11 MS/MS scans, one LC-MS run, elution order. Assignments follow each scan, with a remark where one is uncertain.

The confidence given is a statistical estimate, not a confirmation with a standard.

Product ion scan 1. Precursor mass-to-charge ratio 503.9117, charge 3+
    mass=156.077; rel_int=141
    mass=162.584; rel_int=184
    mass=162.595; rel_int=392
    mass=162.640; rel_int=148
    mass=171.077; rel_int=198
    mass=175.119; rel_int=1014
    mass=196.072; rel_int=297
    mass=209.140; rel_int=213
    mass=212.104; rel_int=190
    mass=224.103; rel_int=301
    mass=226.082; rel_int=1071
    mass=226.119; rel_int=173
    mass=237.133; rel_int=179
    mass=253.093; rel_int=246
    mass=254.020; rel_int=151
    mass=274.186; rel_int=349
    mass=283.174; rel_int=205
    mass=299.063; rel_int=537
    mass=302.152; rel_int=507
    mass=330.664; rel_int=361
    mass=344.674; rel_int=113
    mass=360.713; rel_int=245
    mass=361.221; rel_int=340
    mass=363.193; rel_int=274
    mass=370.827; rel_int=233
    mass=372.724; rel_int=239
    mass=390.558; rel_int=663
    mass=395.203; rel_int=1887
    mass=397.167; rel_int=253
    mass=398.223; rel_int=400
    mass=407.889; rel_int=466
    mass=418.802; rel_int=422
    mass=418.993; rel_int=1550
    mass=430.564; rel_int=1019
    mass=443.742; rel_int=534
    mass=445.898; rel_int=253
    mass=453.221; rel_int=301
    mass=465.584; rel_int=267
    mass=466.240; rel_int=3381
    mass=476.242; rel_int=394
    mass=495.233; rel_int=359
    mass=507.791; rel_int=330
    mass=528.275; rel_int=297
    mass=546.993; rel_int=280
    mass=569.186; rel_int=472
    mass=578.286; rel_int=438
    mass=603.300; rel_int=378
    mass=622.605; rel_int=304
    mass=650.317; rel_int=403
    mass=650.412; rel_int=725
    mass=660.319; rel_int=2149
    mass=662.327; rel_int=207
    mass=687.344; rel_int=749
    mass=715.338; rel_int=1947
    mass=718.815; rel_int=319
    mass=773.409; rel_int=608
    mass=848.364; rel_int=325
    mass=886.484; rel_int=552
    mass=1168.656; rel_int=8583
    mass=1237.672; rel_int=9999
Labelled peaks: [(175.119, "y1"), (395.203, "y3"), (466.240, "y4"), (603.300, "y5"), (302.152, "y5 2+"), (660.319, "y6"), (330.664, "y6 2+"), (773.409, "y7"), (886.484, "y8"), (443.742, "y8 2+"), (507.791, "y9 2+"), (1168.656, "y11"), (1237.672, "y12-H3PO4"), (283.174, "internal PGK")]
Plausible peptides:
  SSS[Phospho]PGKLLGHAYGR [60%]
  S[Phospho]SSPGKLLGHAYGR [25%]
  SS[Phospho]SPGKLLGHAYGR [15%]
Too few site-determining ions to place the modification firmly.
Neutral mass: 1508.713 Da

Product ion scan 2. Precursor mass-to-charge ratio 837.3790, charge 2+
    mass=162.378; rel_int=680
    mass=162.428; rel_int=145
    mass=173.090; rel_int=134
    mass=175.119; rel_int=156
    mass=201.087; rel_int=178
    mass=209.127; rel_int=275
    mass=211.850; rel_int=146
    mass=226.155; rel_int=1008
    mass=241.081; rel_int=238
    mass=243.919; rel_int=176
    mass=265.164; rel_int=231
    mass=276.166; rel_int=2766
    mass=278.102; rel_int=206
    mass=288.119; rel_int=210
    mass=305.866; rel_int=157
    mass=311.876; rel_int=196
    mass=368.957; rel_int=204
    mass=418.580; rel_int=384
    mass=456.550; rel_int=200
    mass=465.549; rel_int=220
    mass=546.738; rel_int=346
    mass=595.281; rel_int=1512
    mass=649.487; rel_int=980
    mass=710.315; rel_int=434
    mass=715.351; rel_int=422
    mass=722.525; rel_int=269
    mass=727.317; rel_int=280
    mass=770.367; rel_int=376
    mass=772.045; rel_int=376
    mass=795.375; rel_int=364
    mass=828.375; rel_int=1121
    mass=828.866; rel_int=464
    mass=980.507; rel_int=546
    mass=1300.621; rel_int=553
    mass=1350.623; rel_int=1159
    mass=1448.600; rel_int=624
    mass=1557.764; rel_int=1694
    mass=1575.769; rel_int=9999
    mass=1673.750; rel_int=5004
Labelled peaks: [(175.119, "y1"), (276.166, "y2"), (595.281, "y5"), (710.315, "y6"), (1448.600, "y13"), (226.155, "b2"), (1350.623, "y13-H3PO4"), (209.127, "b2-NH3"), (265.164, "b3-H2O"), (1300.621, "b13-H3PO4"), (828.375, "precursor-H2O 2+"), (828.866, "precursor-NH3 2+"), (1673.750, "precursor")]
Plausible peptides:
  KPGSTINS[Phospho]VDFGDTR [30%]
  KPGS[Phospho]TINSVDFGDTR [30%]
  KPGST[Phospho]INSVDFGDTR [25%]
Too few site-determining ions to place the modification firmly.
Neutral mass: 1672.743 Da

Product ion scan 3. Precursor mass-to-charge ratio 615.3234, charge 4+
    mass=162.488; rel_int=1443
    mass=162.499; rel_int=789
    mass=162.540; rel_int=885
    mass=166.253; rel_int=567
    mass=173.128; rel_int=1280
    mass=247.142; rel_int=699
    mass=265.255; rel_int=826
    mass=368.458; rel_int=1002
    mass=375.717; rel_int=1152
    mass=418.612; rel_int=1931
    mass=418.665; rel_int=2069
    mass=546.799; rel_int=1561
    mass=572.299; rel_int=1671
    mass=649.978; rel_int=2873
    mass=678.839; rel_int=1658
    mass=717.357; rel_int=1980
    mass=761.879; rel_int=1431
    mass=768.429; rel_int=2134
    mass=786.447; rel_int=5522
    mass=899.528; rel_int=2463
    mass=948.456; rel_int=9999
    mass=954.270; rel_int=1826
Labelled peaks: [(572.299, "y4"), (948.456, "y8"), (649.978, "y18 3+"), (786.447, "b7"), (899.528, "b8"), (678.839, "y12-NH3 2+"), (768.429, "b7-H2O")]
Plausible peptides:
  RLQLSTSLEGPSQITSTSPYHR [60%]
Neutral mass: 2457.264 Da

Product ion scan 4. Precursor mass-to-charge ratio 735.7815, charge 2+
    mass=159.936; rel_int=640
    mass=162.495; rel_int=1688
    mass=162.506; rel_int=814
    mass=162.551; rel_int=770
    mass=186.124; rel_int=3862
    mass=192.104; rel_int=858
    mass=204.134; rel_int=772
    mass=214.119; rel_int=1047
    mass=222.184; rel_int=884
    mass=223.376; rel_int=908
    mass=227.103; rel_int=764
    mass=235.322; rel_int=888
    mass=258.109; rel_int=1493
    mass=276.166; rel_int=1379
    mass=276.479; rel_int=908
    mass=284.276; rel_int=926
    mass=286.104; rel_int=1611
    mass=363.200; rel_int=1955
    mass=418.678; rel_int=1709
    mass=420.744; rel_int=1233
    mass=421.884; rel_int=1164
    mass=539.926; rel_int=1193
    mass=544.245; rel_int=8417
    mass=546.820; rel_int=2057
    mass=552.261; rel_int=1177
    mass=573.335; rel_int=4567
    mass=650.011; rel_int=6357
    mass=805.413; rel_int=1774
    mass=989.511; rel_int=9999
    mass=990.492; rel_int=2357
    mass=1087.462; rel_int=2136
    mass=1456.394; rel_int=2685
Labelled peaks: [(276.166, "y2"), (363.200, "y3"), (573.335, "y5"), (544.245, "y9 2+"), (805.413, "y7-H3PO4"), (989.511, "y9-H3PO4"), (286.104, "b3-H3PO4"), (227.103, "internal EP")]
Plausible peptides:
  S[Phospho]SEPSYS[Phospho]PISTR [55%]
  SS[Phospho]EPSYS[Phospho]PISTR [30%]
Too few site-determining ions to place the modification firmly.
Neutral mass: 1469.548 Da

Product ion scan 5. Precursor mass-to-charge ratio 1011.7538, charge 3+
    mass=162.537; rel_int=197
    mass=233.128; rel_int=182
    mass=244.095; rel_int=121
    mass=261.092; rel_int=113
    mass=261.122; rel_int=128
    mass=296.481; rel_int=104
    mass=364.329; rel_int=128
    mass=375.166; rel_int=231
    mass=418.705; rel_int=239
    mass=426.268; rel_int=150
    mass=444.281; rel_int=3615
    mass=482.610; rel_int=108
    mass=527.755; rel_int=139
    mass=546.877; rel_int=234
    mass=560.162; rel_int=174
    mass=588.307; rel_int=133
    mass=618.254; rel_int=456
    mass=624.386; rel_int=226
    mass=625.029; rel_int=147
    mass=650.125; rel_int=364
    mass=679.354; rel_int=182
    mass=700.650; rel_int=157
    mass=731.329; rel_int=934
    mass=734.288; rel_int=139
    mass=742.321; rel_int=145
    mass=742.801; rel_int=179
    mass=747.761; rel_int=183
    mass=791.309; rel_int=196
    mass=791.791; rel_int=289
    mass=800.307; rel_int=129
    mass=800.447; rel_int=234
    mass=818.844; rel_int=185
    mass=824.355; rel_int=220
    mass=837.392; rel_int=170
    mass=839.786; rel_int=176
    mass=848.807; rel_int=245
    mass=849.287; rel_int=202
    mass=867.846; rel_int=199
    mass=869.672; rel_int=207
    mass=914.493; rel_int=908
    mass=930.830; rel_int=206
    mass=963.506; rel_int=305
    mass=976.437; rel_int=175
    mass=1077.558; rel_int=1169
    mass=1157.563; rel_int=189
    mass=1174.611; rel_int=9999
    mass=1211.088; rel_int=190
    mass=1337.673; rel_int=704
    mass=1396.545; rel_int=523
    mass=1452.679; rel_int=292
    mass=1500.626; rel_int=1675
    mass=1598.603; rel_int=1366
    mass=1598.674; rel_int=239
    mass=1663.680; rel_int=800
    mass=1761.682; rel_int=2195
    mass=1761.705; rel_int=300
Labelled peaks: [(444.281, "y4"), (800.447, "y7"), (914.493, "y8"), (1077.558, "y9"), (1174.611, "y10"), (1337.673, "y11"), (1452.679, "y12"), (837.392, "b7"), (747.761, "b12 2+"), (848.807, "b14 2+"), (426.268, "y4-H2O"), (624.386, "b6-H3PO4"), (1396.545, "b12-H3PO4"), (1598.603, "b14-H3PO4"), (839.786, "b14-H2O 2+"), (1761.682, "b15-H3PO4"), (233.128, "internal YP-CO"), (261.092, "internal ME"), (261.122, "internal YP"), (375.166, "internal PYN"), (618.254, "internal PYNEN")]
Plausible peptides:
  KKQGS[Phospho]IDS[Phospho]DMEDSDYPYNENIPSIK [90%]
Formula: C122H191N31O53P2S
Explained intensity: 71%
Bond coverage: 9 of 24
Neutral mass: 3032.240 Da

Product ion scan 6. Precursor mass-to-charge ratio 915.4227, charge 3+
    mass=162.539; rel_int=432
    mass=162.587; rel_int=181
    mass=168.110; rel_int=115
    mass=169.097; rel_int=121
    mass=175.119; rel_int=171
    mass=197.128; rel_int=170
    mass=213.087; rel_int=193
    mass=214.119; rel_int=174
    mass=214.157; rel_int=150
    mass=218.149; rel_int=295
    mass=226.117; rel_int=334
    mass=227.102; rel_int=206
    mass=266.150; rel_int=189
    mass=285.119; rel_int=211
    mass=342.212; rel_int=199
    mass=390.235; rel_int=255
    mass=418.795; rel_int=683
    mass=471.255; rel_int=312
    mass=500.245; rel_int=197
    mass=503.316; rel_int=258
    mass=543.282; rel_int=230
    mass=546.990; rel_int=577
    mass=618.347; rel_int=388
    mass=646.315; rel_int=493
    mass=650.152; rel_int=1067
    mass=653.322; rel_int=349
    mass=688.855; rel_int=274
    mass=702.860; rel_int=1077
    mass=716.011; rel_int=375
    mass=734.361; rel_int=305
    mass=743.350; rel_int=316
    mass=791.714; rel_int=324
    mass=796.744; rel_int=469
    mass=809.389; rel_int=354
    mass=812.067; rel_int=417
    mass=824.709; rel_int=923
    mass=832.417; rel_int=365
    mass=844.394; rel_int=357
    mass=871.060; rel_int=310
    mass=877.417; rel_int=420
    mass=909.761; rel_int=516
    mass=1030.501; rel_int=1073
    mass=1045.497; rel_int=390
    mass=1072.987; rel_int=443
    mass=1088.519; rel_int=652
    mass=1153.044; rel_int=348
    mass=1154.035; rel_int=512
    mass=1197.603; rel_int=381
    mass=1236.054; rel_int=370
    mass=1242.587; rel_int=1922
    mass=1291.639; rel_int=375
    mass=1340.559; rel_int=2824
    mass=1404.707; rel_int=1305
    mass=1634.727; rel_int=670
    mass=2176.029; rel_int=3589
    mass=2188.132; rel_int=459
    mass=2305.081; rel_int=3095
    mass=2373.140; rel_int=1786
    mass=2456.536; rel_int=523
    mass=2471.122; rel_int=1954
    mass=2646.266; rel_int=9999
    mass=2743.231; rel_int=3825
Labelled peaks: [(218.149, "y2"), (390.235, "y4"), (503.316, "y5"), (618.347, "y6"), (1340.559, "y12"), (844.394, "y22 3+"), (214.119, "b2"), (342.212, "b3"), (471.255, "b4"), (1291.639, "b11"), (646.315, "b11 2+"), (1404.707, "b12"), (702.860, "b12 2+"), (1030.501, "y10-H3PO4"), (1242.587, "y12-H3PO4"), (2176.029, "y20-H3PO4"), (1088.519, "y20-H3PO4 2+"), (2305.081, "y21-H3PO4"), (1153.044, "y21-H3PO4 2+"), (909.761, "precursor-NH3 3+"), (500.245, "internal RDDI")]
Plausible peptides:
  VNKESFTVRDDIPDLS[Phospho]DDDITAAK [90%]
Formula: C113H183N30O47P
Explained intensity: 38%
Bond coverage: 9 of 23
Neutral mass: 2743.246 Da

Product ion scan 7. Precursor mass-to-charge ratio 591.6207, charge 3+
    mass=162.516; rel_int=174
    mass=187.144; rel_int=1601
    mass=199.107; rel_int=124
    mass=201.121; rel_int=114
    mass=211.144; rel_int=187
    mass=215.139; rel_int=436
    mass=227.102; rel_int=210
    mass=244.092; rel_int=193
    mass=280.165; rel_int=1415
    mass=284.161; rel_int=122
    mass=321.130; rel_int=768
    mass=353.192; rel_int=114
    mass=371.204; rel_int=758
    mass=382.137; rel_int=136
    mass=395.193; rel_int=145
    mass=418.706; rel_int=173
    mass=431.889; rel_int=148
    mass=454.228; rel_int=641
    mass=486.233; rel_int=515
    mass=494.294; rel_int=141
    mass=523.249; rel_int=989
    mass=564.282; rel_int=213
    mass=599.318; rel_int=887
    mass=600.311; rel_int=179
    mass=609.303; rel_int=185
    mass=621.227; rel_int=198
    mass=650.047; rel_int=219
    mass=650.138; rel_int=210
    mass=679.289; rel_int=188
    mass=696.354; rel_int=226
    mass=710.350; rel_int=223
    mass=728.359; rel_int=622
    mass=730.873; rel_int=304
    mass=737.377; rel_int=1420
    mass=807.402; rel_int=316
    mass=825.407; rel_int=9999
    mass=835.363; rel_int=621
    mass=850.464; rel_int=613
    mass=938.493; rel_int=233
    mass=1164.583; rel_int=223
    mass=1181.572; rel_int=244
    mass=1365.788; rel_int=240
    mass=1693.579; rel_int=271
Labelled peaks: [(371.204, "y3"), (486.233, "y4"), (599.318, "y5"), (728.359, "y6"), (825.407, "y7"), (938.493, "y8"), (1181.572, "y10"), (696.354, "y12 2+"), (215.139, "b2"), (382.137, "b3"), (835.363, "b7"), (353.192, "y3-H2O"), (710.350, "y6-H2O"), (807.402, "y7-H2O"), (730.873, "y13-H3PO4 2+"), (284.161, "b3-H3PO4"), (494.294, "b5-H3PO4"), (737.377, "b7-H3PO4"), (850.464, "b8-H3PO4"), (187.144, "a2"), (199.107, "internal PE-CO"), (211.144, "internal PL"), (227.102, "internal PE"), (244.092, "internal QD"), (454.228, "internal PLQD")]
Plausible peptides:
  TLS[Phospho]PLQDLPEIDHSK [99%]
Formula: C74H122N19O29P
Explained intensity: 78%
Bond coverage: 9 of 14
Neutral mass: 1771.840 Da

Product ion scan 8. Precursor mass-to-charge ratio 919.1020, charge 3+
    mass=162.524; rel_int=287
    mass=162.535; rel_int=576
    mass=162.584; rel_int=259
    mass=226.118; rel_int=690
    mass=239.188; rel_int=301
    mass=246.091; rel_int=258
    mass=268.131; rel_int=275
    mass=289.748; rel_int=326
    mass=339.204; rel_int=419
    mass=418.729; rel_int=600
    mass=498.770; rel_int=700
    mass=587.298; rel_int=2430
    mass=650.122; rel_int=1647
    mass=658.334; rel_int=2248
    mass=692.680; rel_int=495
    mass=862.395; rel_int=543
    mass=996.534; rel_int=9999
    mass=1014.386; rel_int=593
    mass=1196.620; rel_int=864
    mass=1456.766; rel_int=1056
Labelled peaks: [(587.298, "y5"), (658.334, "y6"), (996.534, "y9"), (498.770, "y9 2+"), (1456.766, "y13"), (226.118, "internal PQ"), (339.204, "internal LPQ")]
Plausible peptides:
  GGHPVS[Phospho]PGSSAPTSPYSLPQIAPMPSR [25%]
  GGHPVSPGSSAPTS[Phospho]PYSLPQIAPMPSR [20%]
  GGHPVSPGSS[Phospho]APTSPYSLPQIAPMPSR [5%]
Too few site-determining ions to place the modification firmly.
Neutral mass: 2754.284 Da

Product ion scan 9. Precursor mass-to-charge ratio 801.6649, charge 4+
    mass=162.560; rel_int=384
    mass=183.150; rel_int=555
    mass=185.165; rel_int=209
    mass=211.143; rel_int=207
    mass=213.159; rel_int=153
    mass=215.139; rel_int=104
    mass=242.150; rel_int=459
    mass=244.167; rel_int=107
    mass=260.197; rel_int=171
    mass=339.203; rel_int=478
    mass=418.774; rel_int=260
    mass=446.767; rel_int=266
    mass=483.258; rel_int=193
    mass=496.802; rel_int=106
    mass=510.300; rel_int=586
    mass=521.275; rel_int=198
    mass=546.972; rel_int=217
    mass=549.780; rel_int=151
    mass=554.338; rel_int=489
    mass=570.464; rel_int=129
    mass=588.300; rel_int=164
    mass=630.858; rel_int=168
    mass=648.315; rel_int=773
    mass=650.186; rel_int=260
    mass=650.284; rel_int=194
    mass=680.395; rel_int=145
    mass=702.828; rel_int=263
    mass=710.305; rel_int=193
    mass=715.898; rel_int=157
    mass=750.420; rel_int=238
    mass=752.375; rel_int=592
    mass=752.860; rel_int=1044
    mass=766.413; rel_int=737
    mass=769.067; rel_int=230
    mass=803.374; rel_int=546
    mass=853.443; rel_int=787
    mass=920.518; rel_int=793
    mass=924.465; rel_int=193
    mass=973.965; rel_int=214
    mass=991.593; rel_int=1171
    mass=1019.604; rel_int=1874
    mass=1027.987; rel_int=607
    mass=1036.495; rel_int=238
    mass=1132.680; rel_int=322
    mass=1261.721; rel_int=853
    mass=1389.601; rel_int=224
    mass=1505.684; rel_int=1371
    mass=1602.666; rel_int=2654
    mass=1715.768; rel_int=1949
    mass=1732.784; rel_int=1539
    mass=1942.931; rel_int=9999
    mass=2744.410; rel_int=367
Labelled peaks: [(260.197, "y2"), (554.338, "y4"), (766.413, "y6"), (853.443, "y7"), (924.465, "y8"), (588.300, "y10 2+"), (702.828, "y13 2+"), (1732.784, "y16"), (1942.931, "y18"), (648.315, "y18 3+"), (1036.495, "y19 2+"), (483.258, "b4"), (750.420, "b7"), (920.518, "b9"), (1019.604, "b10"), (510.300, "b10 2+"), (1132.680, "b11"), (1261.721, "b12"), (1715.768, "y16-NH3"), (1027.987, "y19-NH3 2+"), (991.593, "a10"), (183.150, "internal PI-CO"), (185.165, "internal IV-CO"), (211.143, "internal PI"), (213.159, "internal IV"), (242.150, "internal IQ"), (339.203, "internal PIQ")]
Plausible peptides:
  [Gln->pyro-Glu]-QKDKPVAGIVIEPIQAEGGDNHASPDFFIK [90%]
Formula: C145H223N37O45
Explained intensity: 72%
Bond coverage: 14 of 29
Neutral mass: 3202.630 Da

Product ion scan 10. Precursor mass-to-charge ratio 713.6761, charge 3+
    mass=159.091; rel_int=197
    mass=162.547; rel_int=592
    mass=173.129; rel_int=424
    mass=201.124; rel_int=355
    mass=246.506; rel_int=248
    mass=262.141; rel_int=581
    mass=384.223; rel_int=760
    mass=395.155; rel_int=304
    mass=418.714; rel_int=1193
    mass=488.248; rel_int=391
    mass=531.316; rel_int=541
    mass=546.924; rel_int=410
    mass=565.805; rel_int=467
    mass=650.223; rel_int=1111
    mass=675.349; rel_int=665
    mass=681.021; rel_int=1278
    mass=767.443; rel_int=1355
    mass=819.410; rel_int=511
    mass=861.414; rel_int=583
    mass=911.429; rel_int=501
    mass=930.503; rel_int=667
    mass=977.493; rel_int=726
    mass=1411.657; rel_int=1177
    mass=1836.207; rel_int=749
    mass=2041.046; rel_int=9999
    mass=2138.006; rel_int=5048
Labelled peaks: [(262.141, "y2"), (531.316, "y5"), (767.443, "y7"), (384.223, "y7 2+"), (930.503, "y8"), (565.805, "y10 2+"), (861.414, "b15 2+"), (911.429, "b9-H3PO4"), (1411.657, "b13-H3PO4"), (681.021, "precursor-H3PO4 3+")]
Plausible peptides:
  [Gln->pyro-Glu]-QRSLS[Phospho]TSGESLYHVLGVDK [25%]
  [Gln->pyro-Glu]-QRSLSTS[Phospho]GESLYHVLGVDK [25%]
  [Gln->pyro-Glu]-QRS[Phospho]LSTSGESLYHVLGVDK [20%]
  [Gln->pyro-Glu]-QRSLST[Phospho]SGESLYHVLGVDK [15%]
Too few site-determining ions to place the modification firmly.
Neutral mass: 2138.006 Da

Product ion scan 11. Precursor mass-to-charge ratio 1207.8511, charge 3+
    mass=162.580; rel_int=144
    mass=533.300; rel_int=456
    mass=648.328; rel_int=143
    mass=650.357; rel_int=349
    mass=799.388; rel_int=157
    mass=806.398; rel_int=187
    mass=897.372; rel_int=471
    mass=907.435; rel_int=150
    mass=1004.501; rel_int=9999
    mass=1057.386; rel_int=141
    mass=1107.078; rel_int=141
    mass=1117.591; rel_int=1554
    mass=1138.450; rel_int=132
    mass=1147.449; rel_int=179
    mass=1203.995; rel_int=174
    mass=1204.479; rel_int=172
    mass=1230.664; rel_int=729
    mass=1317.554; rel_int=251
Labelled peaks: [(533.300, "y5"), (648.328, "y6"), (806.398, "y8"), (907.435, "y9"), (1004.501, "y10"), (1117.591, "y11"), (1230.664, "y12"), (897.372, "b7"), (1057.386, "b8"), (1204.479, "b9"), (1317.554, "b10"), (799.388, "b7-H3PO4"), (1147.449, "b19-H3PO4 2+"), (1203.995, "b20-H3PO4 2+")]
Plausible peptides:
  RTS[Phospho]ETLEC[Carbamidomethyl]FLSDEES[Phospho]FDGQLIPTSADSLASR [20%]
  RTS[Phospho]ETLEC[Carbamidomethyl]FLS[Phospho]DEESFDGQLIPTSADSLASR [20%]
  RT[Phospho]SETLEC[Carbamidomethyl]FLSDEES[Phospho]FDGQLIPTSADSLASR [10%]
  RT[Phospho]SETLEC[Carbamidomethyl]FLS[Phospho]DEESFDGQLIPTSADSLASR [10%]
Too few site-determining ions to place the modification firmly.
Neutral mass: 3620.531 Da

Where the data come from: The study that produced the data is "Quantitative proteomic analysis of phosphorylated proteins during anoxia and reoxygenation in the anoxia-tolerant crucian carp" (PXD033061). Sample: Carassius carassius. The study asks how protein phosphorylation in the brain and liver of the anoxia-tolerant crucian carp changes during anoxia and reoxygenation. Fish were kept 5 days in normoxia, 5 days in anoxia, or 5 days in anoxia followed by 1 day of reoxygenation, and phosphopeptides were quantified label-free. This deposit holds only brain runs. Sample details: material: brain; extract: phosphopeptides (TiO2 enrichment). For digestion, trypsin was used. Instrument: Q Exactive.